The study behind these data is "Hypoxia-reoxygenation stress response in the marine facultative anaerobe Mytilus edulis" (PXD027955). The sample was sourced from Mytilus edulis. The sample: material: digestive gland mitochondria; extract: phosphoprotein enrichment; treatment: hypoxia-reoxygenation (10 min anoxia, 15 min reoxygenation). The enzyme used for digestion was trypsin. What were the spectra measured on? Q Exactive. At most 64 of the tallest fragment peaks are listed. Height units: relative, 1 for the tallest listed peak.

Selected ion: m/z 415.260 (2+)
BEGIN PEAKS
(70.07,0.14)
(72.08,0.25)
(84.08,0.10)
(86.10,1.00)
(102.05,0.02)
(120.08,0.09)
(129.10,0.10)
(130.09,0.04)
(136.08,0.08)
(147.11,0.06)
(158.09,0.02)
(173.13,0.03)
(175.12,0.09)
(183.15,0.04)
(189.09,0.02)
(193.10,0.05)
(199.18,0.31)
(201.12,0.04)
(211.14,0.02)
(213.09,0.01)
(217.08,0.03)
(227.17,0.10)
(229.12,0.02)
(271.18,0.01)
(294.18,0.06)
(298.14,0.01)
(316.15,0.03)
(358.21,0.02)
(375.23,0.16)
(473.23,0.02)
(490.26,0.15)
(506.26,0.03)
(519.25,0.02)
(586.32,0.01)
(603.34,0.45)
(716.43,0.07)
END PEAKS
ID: LLLDSIR
Probability: 0.75
Could also be: IIIDSIR - 0.20
The I/L forms fit the peaks equally well.
Ions assigned for the first candidate:
immonium L/I: 86.10
y1-NH3: 158.09
internal-SI-CO: 173.13
y1: 175.12
a2: 199.18
internal-SI: 201.12
b2: 227.17
internal-LD: 229.12
y2-NH3: 271.18
internal-LDS-H2O: 298.14
internal-LDS: 316.15
y3-NH3: 358.21
y3: 375.23
y4-NH3: 473.23
y4: 490.26
y5-NH3: 586.32
y5: 603.34
y6: 716.43